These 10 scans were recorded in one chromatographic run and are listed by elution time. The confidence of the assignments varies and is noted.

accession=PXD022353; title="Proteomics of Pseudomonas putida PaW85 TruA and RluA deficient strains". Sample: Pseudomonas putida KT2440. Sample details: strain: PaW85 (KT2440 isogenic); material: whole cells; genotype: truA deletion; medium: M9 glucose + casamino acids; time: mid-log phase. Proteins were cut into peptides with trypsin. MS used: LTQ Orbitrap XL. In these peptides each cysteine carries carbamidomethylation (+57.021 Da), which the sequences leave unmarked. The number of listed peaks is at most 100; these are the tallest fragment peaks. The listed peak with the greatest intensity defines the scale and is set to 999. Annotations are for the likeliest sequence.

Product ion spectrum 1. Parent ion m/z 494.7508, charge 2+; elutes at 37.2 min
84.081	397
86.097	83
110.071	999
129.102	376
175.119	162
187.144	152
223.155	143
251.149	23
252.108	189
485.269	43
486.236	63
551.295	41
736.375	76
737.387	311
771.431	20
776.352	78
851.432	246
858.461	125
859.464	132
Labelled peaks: y1 +R at 175.119, y5 at 551.295, y7 +SV at 737.387, y8 +N at 851.432, b2 +HN at 252.108, precursor-NH3^2+ at 486.236, imm H at 110.071
First choice: HNSVAAYAR (prob. 85%) / something unlisted (prob. 15%)
Elemental formula: C42H65N15O13
Explained intensity: 55%
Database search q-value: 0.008
From protein: Lipase (PP_2083, Q88L52)
Measured neutral mass: 987.487 Da
Order not shown by the fragments: S3-V4, A5-A8

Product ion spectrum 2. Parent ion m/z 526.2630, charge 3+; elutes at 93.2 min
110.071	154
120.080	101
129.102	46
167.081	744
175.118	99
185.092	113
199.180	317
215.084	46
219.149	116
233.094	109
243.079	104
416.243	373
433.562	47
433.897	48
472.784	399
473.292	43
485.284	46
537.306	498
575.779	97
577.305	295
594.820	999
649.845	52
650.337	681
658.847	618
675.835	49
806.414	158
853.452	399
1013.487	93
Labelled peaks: y1 +R at 175.118, y7^2+ at 416.243, y8^2+ +L at 472.784, y9^2+ +E at 537.306, y10^2+ +D at 594.820, y11^2+ +Q at 658.847, y11-H2O^2+ at 649.845, y11-NH3^2+ at 650.337, b2-H2O at 243.079, a2 at 233.094
First choice: EMQDELALTSQRR (prob. 99%)
Elemental formula: C63H109N21O24S
Explained intensity: 57%
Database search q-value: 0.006
From protein: Beta-ketothiolase BktB (bktB, Q88GH0)
Measured neutral mass: 1575.767 Da
Order not shown by the fragments: E1-M2, A7-R12

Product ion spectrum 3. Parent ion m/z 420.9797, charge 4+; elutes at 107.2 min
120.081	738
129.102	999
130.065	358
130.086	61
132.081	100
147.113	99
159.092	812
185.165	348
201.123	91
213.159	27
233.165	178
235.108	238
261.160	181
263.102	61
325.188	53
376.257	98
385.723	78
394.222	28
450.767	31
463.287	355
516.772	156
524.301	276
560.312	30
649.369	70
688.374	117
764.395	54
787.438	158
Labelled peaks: nothing assigned
First choice: not identified
Measured neutral mass: 1679.890 Da

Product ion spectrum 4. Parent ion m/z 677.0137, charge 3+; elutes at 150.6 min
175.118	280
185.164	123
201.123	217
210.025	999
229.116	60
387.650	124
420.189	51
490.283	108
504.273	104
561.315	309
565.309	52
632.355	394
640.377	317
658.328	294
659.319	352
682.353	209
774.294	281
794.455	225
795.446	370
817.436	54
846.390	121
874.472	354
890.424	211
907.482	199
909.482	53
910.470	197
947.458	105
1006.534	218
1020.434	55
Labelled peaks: y1 +R at 175.118, y4 +LMA at 490.283, y5 +A at 561.315, y6 +A at 632.355, b6 at 682.353, b7 +L at 795.446, b8 +D at 910.470
First choice: KGFYSVLDSQGSQAALMAR (prob. 90%)
Elemental formula: C88H141N25O28S
Explained intensity: 29%
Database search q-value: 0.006
From protein: Cis/trans isomerase (cti, Q8RJN7)
Measured neutral mass: 2028.019 Da
Order not shown by the fragments: K1-V6, S9-Q13, L16-A18

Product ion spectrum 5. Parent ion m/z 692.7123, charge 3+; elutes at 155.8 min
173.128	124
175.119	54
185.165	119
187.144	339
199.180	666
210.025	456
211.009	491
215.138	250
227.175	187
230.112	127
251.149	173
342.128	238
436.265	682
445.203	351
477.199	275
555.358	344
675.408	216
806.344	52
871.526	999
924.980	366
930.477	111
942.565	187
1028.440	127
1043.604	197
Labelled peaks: nothing assigned
First choice: unassigned
Measured neutral mass: 2075.115 Da

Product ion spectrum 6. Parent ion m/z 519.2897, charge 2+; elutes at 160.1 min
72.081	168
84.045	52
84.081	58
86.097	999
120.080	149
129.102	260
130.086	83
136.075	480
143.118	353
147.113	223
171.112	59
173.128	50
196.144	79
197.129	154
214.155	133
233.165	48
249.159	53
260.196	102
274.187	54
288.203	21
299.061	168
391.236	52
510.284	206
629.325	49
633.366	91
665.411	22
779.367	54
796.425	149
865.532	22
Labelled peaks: y1 +K at 147.113, y2 +L at 260.196, y3 +M at 391.236, y5 +IE at 633.366, y6 +Y at 796.425, y1-H2O at 129.102, y1-NH3 at 130.086, b5-H2O at 629.325, a2 at 214.155, precursor-H2O^2+ at 510.284, imm E-H2O at 84.045, imm K-NH3 at 84.081, imm L/I at 86.097, imm Y at 136.075
First choice: QLYIEMLK (prob. 90%)
Elemental formula: C48H80N10O13S
Explained intensity: 67%
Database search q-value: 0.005
From protein: Formimidoylglutamate deiminase (hutF, Q88CZ3)
Measured neutral mass: 1036.565 Da
Order not shown by the fragments: Q1-L2, I4-E5

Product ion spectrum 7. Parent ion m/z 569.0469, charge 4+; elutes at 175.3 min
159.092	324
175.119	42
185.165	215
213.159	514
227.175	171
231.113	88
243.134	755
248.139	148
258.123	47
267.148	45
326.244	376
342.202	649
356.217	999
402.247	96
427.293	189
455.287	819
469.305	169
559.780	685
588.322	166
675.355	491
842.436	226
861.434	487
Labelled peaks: y1 +R at 175.119, y3 +IN at 402.247, y4^2+ +M at 267.148, y6 +AA at 675.355, b2 +LE at 243.134, b3 +L at 356.217, b4 +L at 469.305
First choice: LELLRNENVM(ox)EQLAAMINR (prob. 75%) / something unlisted (prob. 25%)
Measured neutral mass: 2272.158 Da

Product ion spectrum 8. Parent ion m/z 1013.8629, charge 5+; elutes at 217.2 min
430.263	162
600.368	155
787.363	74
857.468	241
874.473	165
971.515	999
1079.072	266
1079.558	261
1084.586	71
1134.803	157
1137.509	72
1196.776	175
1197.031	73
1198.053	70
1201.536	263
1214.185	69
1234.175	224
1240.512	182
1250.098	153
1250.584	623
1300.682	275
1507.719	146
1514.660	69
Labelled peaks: nothing assigned
First choice: not identified
Measured neutral mass: 5064.278 Da

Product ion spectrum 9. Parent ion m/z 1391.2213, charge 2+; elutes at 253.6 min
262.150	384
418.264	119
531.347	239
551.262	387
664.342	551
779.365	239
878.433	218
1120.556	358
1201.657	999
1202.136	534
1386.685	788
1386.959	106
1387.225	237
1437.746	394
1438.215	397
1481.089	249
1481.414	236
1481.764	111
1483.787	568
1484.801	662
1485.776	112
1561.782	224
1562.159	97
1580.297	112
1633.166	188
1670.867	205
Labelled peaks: nothing assigned
First choice: no peptide assigned
Measured neutral mass: 2780.428 Da

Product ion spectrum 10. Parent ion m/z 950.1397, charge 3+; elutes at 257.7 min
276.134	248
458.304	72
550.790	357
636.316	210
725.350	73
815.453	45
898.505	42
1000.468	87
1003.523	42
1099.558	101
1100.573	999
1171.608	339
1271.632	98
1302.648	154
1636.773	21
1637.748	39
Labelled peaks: y4 at 458.304, y7 +EID at 815.453, y9 +GM at 1003.523, y10 +P at 1100.573, y10^2+ at 550.790, y11 +A at 1171.608, y12 +M at 1302.648, y15 +GNY at 1636.773, b2 +FQ at 276.134, b9 at 1000.468
First choice: FQPQGDVVEVIGNYMAPGMEIDVALR (prob. 85%) / something unlisted (prob. 15%)
Elemental formula: C126H198N32O39S2
Explained intensity: 81%
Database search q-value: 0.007
From protein: Ribonuclease R (rnr, Q88DE6)
Measured neutral mass: 2847.397 Da
Order not shown by the fragments: F1-Q2, P3-E9, V10-I11, G12-Y14, G18-M19, E20-D22, V23-R26